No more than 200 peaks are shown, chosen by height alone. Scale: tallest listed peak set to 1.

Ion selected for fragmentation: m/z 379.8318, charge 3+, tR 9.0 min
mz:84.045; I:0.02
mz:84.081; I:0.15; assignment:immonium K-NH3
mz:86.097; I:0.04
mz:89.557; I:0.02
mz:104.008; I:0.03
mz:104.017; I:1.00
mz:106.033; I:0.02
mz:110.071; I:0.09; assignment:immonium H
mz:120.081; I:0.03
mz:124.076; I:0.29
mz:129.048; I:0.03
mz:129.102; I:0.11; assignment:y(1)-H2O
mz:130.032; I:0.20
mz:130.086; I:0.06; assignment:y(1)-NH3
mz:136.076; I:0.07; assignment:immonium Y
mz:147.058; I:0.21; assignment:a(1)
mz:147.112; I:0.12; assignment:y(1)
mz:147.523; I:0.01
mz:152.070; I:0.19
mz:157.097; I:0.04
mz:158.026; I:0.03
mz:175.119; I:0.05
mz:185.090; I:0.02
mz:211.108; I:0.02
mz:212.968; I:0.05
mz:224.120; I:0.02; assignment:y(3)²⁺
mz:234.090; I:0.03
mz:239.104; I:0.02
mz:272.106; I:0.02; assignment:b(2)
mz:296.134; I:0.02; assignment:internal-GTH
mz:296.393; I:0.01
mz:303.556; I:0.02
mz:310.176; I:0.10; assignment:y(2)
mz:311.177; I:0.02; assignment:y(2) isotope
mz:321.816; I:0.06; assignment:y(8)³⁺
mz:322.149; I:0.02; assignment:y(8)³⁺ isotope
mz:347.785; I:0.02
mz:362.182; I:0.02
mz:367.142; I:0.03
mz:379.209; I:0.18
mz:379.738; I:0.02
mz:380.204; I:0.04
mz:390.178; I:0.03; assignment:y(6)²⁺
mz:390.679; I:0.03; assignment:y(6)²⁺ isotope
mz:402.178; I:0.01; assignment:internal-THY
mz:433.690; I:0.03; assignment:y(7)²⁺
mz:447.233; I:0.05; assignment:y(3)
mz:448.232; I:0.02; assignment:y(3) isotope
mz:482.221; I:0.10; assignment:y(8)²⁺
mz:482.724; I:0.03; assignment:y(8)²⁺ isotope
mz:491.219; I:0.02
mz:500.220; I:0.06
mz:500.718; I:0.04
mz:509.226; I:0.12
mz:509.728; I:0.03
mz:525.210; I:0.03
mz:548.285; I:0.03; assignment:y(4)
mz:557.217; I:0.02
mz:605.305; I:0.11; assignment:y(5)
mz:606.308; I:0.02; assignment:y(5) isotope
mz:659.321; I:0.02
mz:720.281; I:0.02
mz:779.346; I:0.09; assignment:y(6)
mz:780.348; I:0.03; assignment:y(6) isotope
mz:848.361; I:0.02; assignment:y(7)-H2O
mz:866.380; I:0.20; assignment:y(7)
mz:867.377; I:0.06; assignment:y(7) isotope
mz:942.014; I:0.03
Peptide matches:
  C[Propionamide]PSC[Propionamide]GTHYK [0.99]
Modifications: propionamide on C1 and propionamide on C4; Calculated mass: 1136.4743 Da; Precursor error: -0.6 ppm; Residues the ladder does not order: none

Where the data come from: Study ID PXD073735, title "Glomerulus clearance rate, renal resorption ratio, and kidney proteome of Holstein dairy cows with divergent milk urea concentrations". Sample species: Bos taurus. Recorded for this sample: strain: German Holstein; material: kidney cortex and medulla; medium: total mixed ration, 15% crude protein. Proteolysis was carried out with trypsin. Acquisition was done on Q Exactive HF.